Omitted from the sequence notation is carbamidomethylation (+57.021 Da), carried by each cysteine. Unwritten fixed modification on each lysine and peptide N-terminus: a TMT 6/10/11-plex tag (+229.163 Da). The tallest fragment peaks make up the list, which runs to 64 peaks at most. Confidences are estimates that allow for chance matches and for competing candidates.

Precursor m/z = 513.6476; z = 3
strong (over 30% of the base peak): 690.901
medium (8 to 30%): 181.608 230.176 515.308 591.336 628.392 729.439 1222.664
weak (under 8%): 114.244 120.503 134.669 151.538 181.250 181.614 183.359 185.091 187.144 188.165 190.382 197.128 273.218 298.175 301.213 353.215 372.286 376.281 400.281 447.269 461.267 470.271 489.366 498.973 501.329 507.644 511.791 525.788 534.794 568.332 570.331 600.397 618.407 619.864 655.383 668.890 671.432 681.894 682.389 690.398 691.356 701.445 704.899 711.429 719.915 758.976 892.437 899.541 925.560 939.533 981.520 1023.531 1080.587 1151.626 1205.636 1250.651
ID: AIEALTEAIK with a sodium ion in place of a proton (+21.982 Da); the site is not settled - low, 40%
Precursor neutral mass: 1537.921 Da
Labelled peaks: 376.281 y1+, 619.864 y9++, 711.429 y4+, 489.366 y2+, 925.560 y6+, 507.644 parent-H2O+++, 301.213 b1+, 273.218 a1+

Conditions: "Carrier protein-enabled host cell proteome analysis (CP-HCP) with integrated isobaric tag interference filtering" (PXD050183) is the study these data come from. This one is from Escherichia coli. Sample details: strain: DH5-alpha; material: cell lysate digest; medium: LB broth. Digested with trypsin. Acquisition: HCD on Orbitrap Fusion.